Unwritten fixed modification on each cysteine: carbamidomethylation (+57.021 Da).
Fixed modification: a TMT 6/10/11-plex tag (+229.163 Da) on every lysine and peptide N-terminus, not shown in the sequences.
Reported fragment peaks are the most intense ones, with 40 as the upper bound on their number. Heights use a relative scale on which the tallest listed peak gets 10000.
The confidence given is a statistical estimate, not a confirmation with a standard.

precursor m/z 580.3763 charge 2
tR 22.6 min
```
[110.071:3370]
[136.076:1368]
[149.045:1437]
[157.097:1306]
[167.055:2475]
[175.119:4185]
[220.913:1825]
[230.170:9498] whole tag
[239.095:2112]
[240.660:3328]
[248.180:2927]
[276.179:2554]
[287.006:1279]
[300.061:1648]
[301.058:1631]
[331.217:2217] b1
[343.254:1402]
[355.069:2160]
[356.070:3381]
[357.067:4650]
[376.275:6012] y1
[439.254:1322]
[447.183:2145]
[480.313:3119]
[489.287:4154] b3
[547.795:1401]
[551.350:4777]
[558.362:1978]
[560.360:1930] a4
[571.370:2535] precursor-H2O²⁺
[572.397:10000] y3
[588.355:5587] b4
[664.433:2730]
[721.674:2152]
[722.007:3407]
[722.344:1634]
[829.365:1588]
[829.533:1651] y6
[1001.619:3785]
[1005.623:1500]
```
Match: TGTVPVK
Confidence: highly likely, 95%
Modified residues: only the fixed ones
Chemical formula: C47[13C]8H96N10[15N]2O14
Calculated mass: 1158.7378 Da
Error: +0.2 ppm
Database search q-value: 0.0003
Order not shown by the fragments: G2-T3, P5-V6

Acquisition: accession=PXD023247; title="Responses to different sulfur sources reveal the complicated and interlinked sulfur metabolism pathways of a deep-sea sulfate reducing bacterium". The sample is from Oceanidesulfovibrio marinus. Sample details: run type: fraction series; strain: CS1; material: cells. Proteins were cut into peptides with trypsin. Peptides were fragmented with HCD and the spectra were recorded on Q Exactive Plus.